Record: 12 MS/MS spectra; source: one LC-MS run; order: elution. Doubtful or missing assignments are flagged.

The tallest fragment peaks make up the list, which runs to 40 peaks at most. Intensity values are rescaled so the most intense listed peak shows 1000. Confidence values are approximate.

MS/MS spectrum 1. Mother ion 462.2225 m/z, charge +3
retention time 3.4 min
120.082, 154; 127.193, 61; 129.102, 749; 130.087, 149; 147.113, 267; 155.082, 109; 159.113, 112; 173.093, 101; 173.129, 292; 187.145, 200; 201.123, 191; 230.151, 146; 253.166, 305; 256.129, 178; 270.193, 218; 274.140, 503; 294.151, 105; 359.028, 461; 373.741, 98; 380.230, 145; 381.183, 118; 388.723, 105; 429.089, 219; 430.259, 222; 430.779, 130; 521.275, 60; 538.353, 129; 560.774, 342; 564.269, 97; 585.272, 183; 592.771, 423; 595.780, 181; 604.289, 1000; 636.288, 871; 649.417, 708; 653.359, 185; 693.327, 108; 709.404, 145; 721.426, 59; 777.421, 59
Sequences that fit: {"ISGGNDKQGFSM(+15.99)K": 0.99}
Mass error: +0.3 ppm
Matched intensity: 52%
Observed mass: 1383.646 Da
Residues the ladder does not order: G4-Q8, G9-F10
Identified fragments:
120.082, 154 (immonium F); 127.193, 61 (?); 129.102, 749 (y1-H2O); 130.087, 149 (y1-NH3); 147.113, 267 (y1); 155.082, 109 (?); 159.113, 112 (?); 173.093, 101 (?); 173.129, 292 (a2); 187.145, 200 (?); 201.123, 191 (b2); 230.151, 146 (a3); 253.166, 305 (?); 256.129, 178 (?); 270.193, 218 (?); 274.140, 503 (?); 294.151, 105 (y2); 359.028, 461 (?); 373.741, 98 (?); 380.230, 145 (?); 381.183, 118 (y3); 388.723, 105 (?); 429.089, 219 (?); 430.259, 222 (?); 430.779, 130 (?); 521.275, 60 (y5-CH4SO); 538.353, 129 (?); 560.774, 342 (y11-CH4SO++); 564.269, 97 (y10++); 585.272, 183 (y5); 592.771, 423 (y11++); 595.780, 181 (?); 604.289, 1000 (y12-CH4SO++); 636.288, 871 (y12++); 649.417, 708 (?); 653.359, 185 (?); 693.327, 108 (?); 709.404, 145 (?); 721.426, 59 (?); 777.421, 59 (?)

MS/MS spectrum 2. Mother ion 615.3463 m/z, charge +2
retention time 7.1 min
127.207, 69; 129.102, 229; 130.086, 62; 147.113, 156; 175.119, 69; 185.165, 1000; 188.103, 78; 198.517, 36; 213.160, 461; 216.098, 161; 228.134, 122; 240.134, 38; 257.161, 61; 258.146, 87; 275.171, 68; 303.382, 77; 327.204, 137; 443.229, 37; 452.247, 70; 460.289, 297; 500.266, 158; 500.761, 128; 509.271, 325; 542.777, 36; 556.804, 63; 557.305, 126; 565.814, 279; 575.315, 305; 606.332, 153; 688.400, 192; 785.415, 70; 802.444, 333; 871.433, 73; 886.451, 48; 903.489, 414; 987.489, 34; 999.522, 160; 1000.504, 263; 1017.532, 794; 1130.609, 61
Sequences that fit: {"VLNTNIDGKQK": 0.99}
Mass error: +0.4 ppm
Matched intensity: 94%
Observed mass: 1228.678 Da
Residues the ladder does not order: G8-K9
Identified fragments:
127.207, 69 (?); 129.102, 229 (y1-H2O); 130.086, 62 (y1-NH3); 147.113, 156 (y1); 175.119, 69 (?); 185.165, 1000 (a2); 188.103, 78 (NT-CO internal); 198.517, 36 (?); 213.160, 461 (b2); 216.098, 161 (NT internal); 228.134, 122 (LN internal); 240.134, 38 (?); 257.161, 61 (y2-H2O); 258.146, 87 (y2-NH3); 275.171, 68 (y2); 303.382, 77 (?); 327.204, 137 (b3); 443.229, 37 (LNTN internal); 452.247, 70 (y8++); 460.289, 297 (y4); 500.266, 158 (y9-H2O++); 500.761, 128 (y9-NH3++); 509.271, 325 (y9++); 542.777, 36 (?); 556.804, 63 (y10-H2O++); 557.305, 126 (y5-H2O); 565.814, 279 (y10++); 575.315, 305 (y5); 606.332, 153 (prec-H2O++); 688.400, 192 (y6); 785.415, 70 (y7-NH3); 802.444, 333 (y7); 871.433, 73 (?); 886.451, 48 (y8-NH3); 903.489, 414 (y8); 987.489, 34 (?); 999.522, 160 (y9-H2O); 1000.504, 263 (y9-NH3); 1017.532, 794 (y9); 1130.609, 61 (y10)

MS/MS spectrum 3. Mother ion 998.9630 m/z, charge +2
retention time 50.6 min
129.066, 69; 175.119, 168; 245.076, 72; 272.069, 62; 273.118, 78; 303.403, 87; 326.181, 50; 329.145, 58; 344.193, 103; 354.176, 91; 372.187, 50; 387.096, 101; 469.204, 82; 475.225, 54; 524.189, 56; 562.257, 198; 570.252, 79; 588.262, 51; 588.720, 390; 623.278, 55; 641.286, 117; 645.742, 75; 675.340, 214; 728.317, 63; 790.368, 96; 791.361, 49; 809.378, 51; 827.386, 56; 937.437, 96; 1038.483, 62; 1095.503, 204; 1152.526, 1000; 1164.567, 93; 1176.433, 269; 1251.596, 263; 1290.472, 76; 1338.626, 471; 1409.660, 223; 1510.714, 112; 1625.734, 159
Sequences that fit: {"GTGGVDTASVGGTFDISNADR": 0.99}
Mass error: -1.0 ppm
Matched intensity: 73%
Observed mass: 1995.911 Da
Residues the ladder does not order: G1-G4, N18-D20
Identified fragments:
129.066, 69 (?); 175.119, 168 (y1); 245.076, 72 (?); 272.069, 62 (?); 273.118, 78 (b4); 303.403, 87 (?); 326.181, 50 (?); 329.145, 58 (GGVD internal); 344.193, 103 (a5); 354.176, 91 (b5-H2O); 372.187, 50 (b5); 387.096, 101 (?); 469.204, 82 (b6-H2O); 475.225, 54 (y4); 524.189, 56 (?); 562.257, 198 (y5); 570.252, 79 (b7-H2O); 588.262, 51 (b7); 588.720, 390 (?); 623.278, 55 (?); 641.286, 117 (b8-H2O); 645.742, 75 (?); 675.340, 214 (y6); 728.317, 63 (b9-H2O); 790.368, 96 (y7); 791.361, 49 (?); 809.378, 51 (?); 827.386, 56 (b10-H2O); 937.437, 96 (y8); 1038.483, 62 (y9); 1095.503, 204 (y10); 1152.526, 1000 (y11); 1164.567, 93 (?); 1176.433, 269 (?); 1251.596, 263 (y12); 1290.472, 76 (?); 1338.626, 471 (y13); 1409.660, 223 (y14); 1510.714, 112 (y15); 1625.734, 159 (y16)

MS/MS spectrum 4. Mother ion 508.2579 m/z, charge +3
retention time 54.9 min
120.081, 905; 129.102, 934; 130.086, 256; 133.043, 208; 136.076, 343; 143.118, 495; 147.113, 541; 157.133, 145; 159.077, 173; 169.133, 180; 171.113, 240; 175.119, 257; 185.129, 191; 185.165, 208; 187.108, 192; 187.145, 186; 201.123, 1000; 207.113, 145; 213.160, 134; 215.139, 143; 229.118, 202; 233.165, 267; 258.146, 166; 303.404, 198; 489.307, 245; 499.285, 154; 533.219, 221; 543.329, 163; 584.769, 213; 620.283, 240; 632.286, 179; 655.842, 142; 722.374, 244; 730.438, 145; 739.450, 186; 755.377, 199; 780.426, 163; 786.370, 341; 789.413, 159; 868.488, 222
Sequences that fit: {"KSDSDVC(+57.02)QLGTIAK as its M+1 isotope": 0.85, "other": 0.15}
Matched intensity: 34%
Observed mass: 1521.752 Da (M+1 peak)
Residues the ladder does not order: K1-D5, Q8-L9, G10-A13
Identified fragments:
120.081, 905 (?); 129.102, 934 (y1-H2O); 130.086, 256 (y1-NH3); 133.043, 208 (immonium C(cam)); 136.076, 343 (?); 143.118, 495 (?); 147.113, 541 (y1); 157.133, 145 (?); 159.077, 173 (?); 169.133, 180 (?); 171.113, 240 (?); 175.119, 257 (?); 185.129, 191 (?); 185.165, 208 (?); 187.108, 192 (?); 187.145, 186 (?); 201.123, 1000 (y2-NH3); 207.113, 145 (?); 213.160, 134 (?); 215.139, 143 (?); 229.118, 202 (?); 233.165, 267 (?); 258.146, 166 (?); 303.404, 198 (?); 489.307, 245 (y5); 499.285, 154 (?); 533.219, 221 (b5); 543.329, 163 (?); 584.769, 213 (?); 620.283, 240 (?); 632.286, 179 (b6); 655.842, 142 (?); 722.374, 244 (?); 730.438, 145 (y7); 739.450, 186 (?); 755.377, 199 (?); 780.426, 163 (?); 786.370, 341 (?); 789.413, 159 (?); 868.488, 222 (?)

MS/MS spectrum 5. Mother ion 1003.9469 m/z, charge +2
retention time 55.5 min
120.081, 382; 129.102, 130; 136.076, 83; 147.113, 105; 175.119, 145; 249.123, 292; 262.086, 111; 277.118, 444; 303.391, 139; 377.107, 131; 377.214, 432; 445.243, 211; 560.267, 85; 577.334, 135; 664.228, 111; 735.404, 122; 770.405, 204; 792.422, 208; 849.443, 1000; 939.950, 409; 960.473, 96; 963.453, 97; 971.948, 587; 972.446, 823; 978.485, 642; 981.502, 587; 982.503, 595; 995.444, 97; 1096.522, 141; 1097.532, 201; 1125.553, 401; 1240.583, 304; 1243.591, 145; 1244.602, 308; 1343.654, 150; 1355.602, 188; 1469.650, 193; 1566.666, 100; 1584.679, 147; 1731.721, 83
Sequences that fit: {"LAEQAERYEEM(+15.99)AEFM(+15.99)K": 0.60, "other": 0.40}
Observed mass: 2005.879 Da
Identified fragments:
120.081, 382 (immonium F); 129.102, 130 (y1-H2O); 136.076, 83 (immonium Y); 147.113, 105 (y1); 175.119, 145 (?); 249.123, 292 (?); 262.086, 111 (?); 277.118, 444 (y2-NH3); 303.391, 139 (?); 377.107, 131 (?); 377.214, 432 (?); 445.243, 211 (?); 560.267, 85 (?); 577.334, 135 (?); 664.228, 111 (?); 735.404, 122 (?); 770.405, 204 (?); 792.422, 208 (?); 849.443, 1000 (?); 939.950, 409 (?); 960.473, 96 (?); 963.453, 97 (?); 971.948, 587 (prec-CH4SO++); 972.446, 823 (prec-CH4SO++ M+1); 978.485, 642 (?); 981.502, 587 (?); 982.503, 595 (?); 995.444, 97 (prec-NH3++); 1096.522, 141 (?); 1097.532, 201 (?); 1125.553, 401 (?); 1240.583, 304 (?); 1243.591, 145 (?); 1244.602, 308 (?); 1343.654, 150 (?); 1355.602, 188 (?); 1469.650, 193 (?); 1566.666, 100 (b13); 1584.679, 147 (?); 1731.721, 83 (?)

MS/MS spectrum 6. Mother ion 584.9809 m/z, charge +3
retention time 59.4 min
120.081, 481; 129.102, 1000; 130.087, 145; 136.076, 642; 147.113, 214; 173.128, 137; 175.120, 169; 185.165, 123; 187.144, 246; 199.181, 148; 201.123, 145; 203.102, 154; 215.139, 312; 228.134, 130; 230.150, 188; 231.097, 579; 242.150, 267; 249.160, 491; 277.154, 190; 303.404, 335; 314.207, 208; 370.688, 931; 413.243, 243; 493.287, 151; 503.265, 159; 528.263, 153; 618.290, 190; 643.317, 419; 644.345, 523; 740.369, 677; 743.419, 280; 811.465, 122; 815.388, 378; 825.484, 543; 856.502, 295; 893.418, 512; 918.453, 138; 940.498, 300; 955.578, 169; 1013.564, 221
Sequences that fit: {"TKIQDKEGIPPDQQR": 0.90}
Mass error: +2.4 ppm
Matched intensity: 20%
Observed mass: 1751.921 Da
Residues the ladder does not order: T1-K2, I3-I9, P11-Q14
Identified fragments:
120.081, 481 (?); 129.102, 1000 (?); 130.087, 145 (?); 136.076, 642 (?); 147.113, 214 (?); 173.128, 137 (?); 175.120, 169 (y1); 185.165, 123 (?); 187.144, 246 (?); 199.181, 148 (?); 201.123, 145 (?); 203.102, 154 (?); 215.139, 312 (?); 228.134, 130 (?); 230.150, 188 (b2); 231.097, 579 (?); 242.150, 267 (?); 249.160, 491 (?); 277.154, 190 (?); 303.404, 335 (?); 314.207, 208 (?); 370.688, 931 (y6++); 413.243, 243 (?); 493.287, 151 (?); 503.265, 159 (?); 528.263, 153 (?); 618.290, 190 (?); 643.317, 419 (y5); 644.345, 523 (?); 740.369, 677 (y6); 743.419, 280 (?); 811.465, 122 (?); 815.388, 378 (?); 825.484, 543 (?); 856.502, 295 (?); 893.418, 512 (?); 918.453, 138 (?); 940.498, 300 (?); 955.578, 169 (?); 1013.564, 221 (b9)

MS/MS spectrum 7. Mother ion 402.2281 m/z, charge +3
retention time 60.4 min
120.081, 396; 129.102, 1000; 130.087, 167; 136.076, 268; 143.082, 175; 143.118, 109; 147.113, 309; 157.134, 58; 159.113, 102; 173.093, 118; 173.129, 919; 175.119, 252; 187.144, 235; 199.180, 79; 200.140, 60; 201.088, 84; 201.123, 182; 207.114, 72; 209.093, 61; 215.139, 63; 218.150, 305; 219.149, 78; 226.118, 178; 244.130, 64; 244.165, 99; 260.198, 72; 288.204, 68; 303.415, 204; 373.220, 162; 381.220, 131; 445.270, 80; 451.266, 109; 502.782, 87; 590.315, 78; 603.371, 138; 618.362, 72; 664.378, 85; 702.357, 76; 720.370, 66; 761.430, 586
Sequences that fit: {"SIDKPNVYIR": 0.99}
Mass error: +1.1 ppm
Matched intensity: 39%
Observed mass: 1203.662 Da
Residues the ladder does not order: N6-V7
Identified fragments:
120.081, 396 (?); 129.102, 1000 (?); 130.087, 167 (?); 136.076, 268 (immonium Y); 143.082, 175 (?); 143.118, 109 (?); 147.113, 309 (?); 157.134, 58 (?); 159.113, 102 (?); 173.093, 118 (?); 173.129, 919 (a2); 175.119, 252 (y1); 187.144, 235 (?); 199.180, 79 (?); 200.140, 60 (?); 201.088, 84 (?); 201.123, 182 (b2); 207.114, 72 (?); 209.093, 61 (?); 215.139, 63 (?); 218.150, 305 (?); 219.149, 78 (?); 226.118, 178 (?); 244.130, 64 (?); 244.165, 99 (?); 260.198, 72 (?); 288.204, 68 (y2); 303.415, 204 (?); 373.220, 162 (y9+++); 381.220, 131 (y6++); 445.270, 80 (y7++); 451.266, 109 (y3); 502.782, 87 (y8++); 590.315, 78 (?); 603.371, 138 (?); 618.362, 72 (?); 664.378, 85 (y5); 702.357, 76 (?); 720.370, 66 (?); 761.430, 586 (y6)

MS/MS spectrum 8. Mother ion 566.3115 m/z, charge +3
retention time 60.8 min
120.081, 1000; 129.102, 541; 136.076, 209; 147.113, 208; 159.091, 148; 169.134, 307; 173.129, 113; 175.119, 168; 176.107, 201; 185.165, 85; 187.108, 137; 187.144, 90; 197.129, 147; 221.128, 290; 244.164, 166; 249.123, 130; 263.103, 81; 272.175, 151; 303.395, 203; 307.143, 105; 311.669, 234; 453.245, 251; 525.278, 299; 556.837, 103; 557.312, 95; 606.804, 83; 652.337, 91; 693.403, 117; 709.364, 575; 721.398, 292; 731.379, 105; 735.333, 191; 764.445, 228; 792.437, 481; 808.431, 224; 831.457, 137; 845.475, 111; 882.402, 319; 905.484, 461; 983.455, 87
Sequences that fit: {"ARPAEPVAPVGSVYQR": 0.99}
Mass error: +4.1 ppm
Matched intensity: 40%
Observed mass: 1695.913 Da
Residues the ladder does not order: A1-E5, S12-Q15
Identified fragments:
120.081, 1000 (?); 129.102, 541 (?); 136.076, 209 (immonium Y); 147.113, 208 (?); 159.091, 148 (?); 169.134, 307 (?); 173.129, 113 (?); 175.119, 168 (y1); 176.107, 201 (?); 185.165, 85 (?); 187.108, 137 (?); 187.144, 90 (?); 197.129, 147 (?); 221.128, 290 (?); 244.164, 166 (?); 249.123, 130 (?); 263.103, 81 (?); 272.175, 151 (?); 303.395, 203 (?); 307.143, 105 (?); 311.669, 234 (b6++); 453.245, 251 (y8++); 525.278, 299 (b5); 556.837, 103 (?); 557.312, 95 (?); 606.804, 83 (?); 652.337, 91 (y5); 693.403, 117 (a7); 709.364, 575 (y6); 721.398, 292 (b7); 731.379, 105 (?); 735.333, 191 (?); 764.445, 228 (a8); 792.437, 481 (b8); 808.431, 224 (y7); 831.457, 137 (?); 845.475, 111 (?); 882.402, 319 (?); 905.484, 461 (y8); 983.455, 87 (?)

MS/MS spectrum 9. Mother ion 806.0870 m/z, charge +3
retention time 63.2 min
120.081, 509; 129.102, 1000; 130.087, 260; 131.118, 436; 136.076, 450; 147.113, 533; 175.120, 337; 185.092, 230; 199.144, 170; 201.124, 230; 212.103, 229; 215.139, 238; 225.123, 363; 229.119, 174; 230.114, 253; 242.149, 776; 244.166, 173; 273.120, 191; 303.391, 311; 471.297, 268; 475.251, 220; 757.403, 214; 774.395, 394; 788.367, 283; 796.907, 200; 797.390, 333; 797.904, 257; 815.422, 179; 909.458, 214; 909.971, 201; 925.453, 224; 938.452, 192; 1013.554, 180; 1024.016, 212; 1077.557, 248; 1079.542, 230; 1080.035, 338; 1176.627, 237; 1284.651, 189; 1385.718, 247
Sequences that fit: {"LQQTQAQVDEVVDIM(+15.99)KVNVDK": 0.90}
Mass error: +3.2 ppm
Matched intensity: 40%
Observed mass: 2415.239 Da
Residues the ladder does not order: L1-Q2, T4-Q5, A6-V11, D13-V17, N18-D20
Identified fragments:
120.081, 509 (?); 129.102, 1000 (y1-H2O); 130.087, 260 (y1-NH3); 131.118, 436 (?); 136.076, 450 (?); 147.113, 533 (y1); 175.120, 337 (?); 185.092, 230 (?); 199.144, 170 (?); 201.124, 230 (?); 212.103, 229 (?); 215.139, 238 (?); 225.123, 363 (b2-NH3); 229.119, 174 (?); 230.114, 253 (?); 242.149, 776 (b2); 244.166, 173 (?); 273.120, 191 (?); 303.391, 311 (?); 471.297, 268 (?); 475.251, 220 (y4); 757.403, 214 (?); 774.395, 394 (?); 788.367, 283 (?); 796.907, 200 (?); 797.390, 333 (?); 797.904, 257 (?); 815.422, 179 (?); 909.458, 214 (y16++); 909.971, 201 (?); 925.453, 224 (?); 938.452, 192 (?); 1013.554, 180 (y9-CH4SO); 1024.016, 212 (y18++); 1077.557, 248 (y9); 1079.542, 230 (y19-NH3++); 1080.035, 338 (y19-NH3++ M+1); 1176.627, 237 (y10); 1284.651, 189 (?); 1385.718, 247 (?)

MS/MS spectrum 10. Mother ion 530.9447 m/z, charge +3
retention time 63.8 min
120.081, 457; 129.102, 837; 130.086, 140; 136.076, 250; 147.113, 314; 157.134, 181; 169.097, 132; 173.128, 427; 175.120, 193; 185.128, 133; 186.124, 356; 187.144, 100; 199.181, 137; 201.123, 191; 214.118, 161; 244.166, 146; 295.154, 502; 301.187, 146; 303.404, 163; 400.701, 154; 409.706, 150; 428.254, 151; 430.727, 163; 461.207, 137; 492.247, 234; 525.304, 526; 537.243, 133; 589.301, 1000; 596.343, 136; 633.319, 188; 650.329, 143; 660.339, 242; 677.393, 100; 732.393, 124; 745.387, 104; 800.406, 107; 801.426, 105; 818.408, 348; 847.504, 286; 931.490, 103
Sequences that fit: {"M(+15.99)QKEITALAPPTM(+15.99)K": 0.90}
Mass error: -2.2 ppm
Matched intensity: 49%
Observed mass: 1589.812 Da
Residues the ladder does not order: M1-A7, P11-M13
Identified fragments:
120.081, 457 (?); 129.102, 837 (y1-H2O); 130.086, 140 (y1-NH3); 136.076, 250 (?); 147.113, 314 (y1); 157.134, 181 (?); 169.097, 132 (?); 173.128, 427 (?); 175.120, 193 (?); 185.128, 133 (?); 186.124, 356 (?); 187.144, 100 (?); 199.181, 137 (?); 201.123, 191 (?); 214.118, 161 (?); 244.166, 146 (?); 295.154, 502 (y5++); 301.187, 146 (?); 303.404, 163 (?); 400.701, 154 (b7-H2O++); 409.706, 150 (b7++); 428.254, 151 (?); 430.727, 163 (?); 461.207, 137 (?); 492.247, 234 (y4); 525.304, 526 (y5-CH4SO); 537.243, 133 (?); 589.301, 1000 (y5); 596.343, 136 (y6-CH4SO); 633.319, 188 (?); 650.329, 143 (?); 660.339, 242 (y6); 677.393, 100 (?); 732.393, 124 (?); 745.387, 104 (?); 800.406, 107 (?); 801.426, 105 (?); 818.408, 348 (b7); 847.504, 286 (?); 931.490, 103 (b8)

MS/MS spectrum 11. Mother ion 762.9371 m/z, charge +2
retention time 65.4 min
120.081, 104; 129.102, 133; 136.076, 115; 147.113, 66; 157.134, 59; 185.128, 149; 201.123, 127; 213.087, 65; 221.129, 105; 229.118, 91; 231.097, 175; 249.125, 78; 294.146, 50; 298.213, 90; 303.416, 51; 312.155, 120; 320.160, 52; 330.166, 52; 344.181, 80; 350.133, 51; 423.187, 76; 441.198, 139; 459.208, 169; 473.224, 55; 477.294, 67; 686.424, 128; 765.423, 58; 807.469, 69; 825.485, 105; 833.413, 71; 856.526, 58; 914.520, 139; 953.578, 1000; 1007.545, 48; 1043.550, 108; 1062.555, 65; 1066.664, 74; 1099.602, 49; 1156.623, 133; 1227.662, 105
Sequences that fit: {"ALIAGGGAPEIEVSIK": 0.90}
Mass error: +2.5 ppm
Matched intensity: 20%
Observed mass: 1523.860 Da
Residues the ladder does not order: A1-L2, G6-A8, P9-I15
Identified fragments:
120.081, 104 (?); 129.102, 133 (y1-H2O); 136.076, 115 (?); 147.113, 66 (y1); 157.134, 59 (a2); 185.128, 149 (b2); 201.123, 127 (?); 213.087, 65 (?); 221.129, 105 (?); 229.118, 91 (?); 231.097, 175 (?); 249.125, 78 (?); 294.146, 50 (?); 298.213, 90 (b3); 303.416, 51 (?); 312.155, 120 (?); 320.160, 52 (?); 330.166, 52 (?); 344.181, 80 (?); 350.133, 51 (?); 423.187, 76 (?); 441.198, 139 (?); 459.208, 169 (?); 473.224, 55 (?); 477.294, 67 (?); 686.424, 128 (?); 765.423, 58 (?); 807.469, 69 (?); 825.485, 105 (?); 833.413, 71 (?); 856.526, 58 (?); 914.520, 139 (y8); 953.578, 1000 (?); 1007.545, 48 (?); 1043.550, 108 (?); 1062.555, 65 (?); 1066.664, 74 (?); 1099.602, 49 (y11); 1156.623, 133 (y12); 1227.662, 105 (y13)

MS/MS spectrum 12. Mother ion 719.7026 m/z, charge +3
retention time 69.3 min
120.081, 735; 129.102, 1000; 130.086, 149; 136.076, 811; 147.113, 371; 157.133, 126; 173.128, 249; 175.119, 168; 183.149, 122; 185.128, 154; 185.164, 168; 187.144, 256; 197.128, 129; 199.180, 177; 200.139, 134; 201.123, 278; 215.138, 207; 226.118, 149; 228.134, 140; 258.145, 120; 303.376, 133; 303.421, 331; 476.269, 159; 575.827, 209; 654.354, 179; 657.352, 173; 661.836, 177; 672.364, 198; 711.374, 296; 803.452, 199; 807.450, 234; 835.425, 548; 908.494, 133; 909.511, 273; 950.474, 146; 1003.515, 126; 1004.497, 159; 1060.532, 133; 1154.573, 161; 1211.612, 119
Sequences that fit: {"VRTDVTYPAGFM(+15.99)DVISIEK": 0.90}
Mass error: +1.7 ppm
Matched intensity: 61%
Observed mass: 2156.086 Da
Residues the ladder does not order: V1-T6, P8-A9, D13-I15, S16-E18
Identified fragments:
120.081, 735 (b2-NH3++); 129.102, 1000 (y1-H2O); 130.086, 149 (y1-NH3); 136.076, 811 (immonium Y); 147.113, 371 (y1); 157.133, 126 (?); 173.128, 249 (VT-CO internal); 175.119, 168 (?); 183.149, 122 (?); 185.128, 154 (?); 185.164, 168 (?); 187.144, 256 (?); 197.128, 129 (?); 199.180, 177 (?); 200.139, 134 (?); 201.123, 278 (VT internal); 215.138, 207 (?); 226.118, 149 (PAG internal); 228.134, 140 (?); 258.145, 120 (y2-H2O); 303.376, 133 (?); 303.421, 331 (?); 476.269, 159 (y4); 575.827, 209 (?); 654.354, 179 (b6-H2O); 657.352, 173 (?); 661.836, 177 (y12++); 672.364, 198 (b6); 711.374, 296 (?); 803.452, 199 (y7); 807.450, 234 (?); 835.425, 548 (b7); 908.494, 133 (?); 909.511, 273 (?); 950.474, 146 (y8); 1003.515, 126 (b9); 1004.497, 159 (?); 1060.532, 133 (b10); 1154.573, 161 (y10); 1211.612, 119 (?)

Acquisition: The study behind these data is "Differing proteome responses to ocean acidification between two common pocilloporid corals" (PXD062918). The sample was sourced from Stylophora pistillata. Tissue lysed in 5% SDS buffer with grinding and sonication, reduced (DTT), alkylated (IAA), ethanol-precipitated, digested with trypsin, C18 SPE desalted; label-free LC-MS/MS on Q Exactive HF (P. damicornis) and Orbitrap Fusion Lumos. Recorded for this sample: material: whole body tissue; treatment: seawater pCO2 ~480 ppm (control); time: 62 days; medium: seawater at 28 C; method: Q Exactive HF, label-free. The proteins had been digested by trypsin. How were the ions fragmented? By HCD.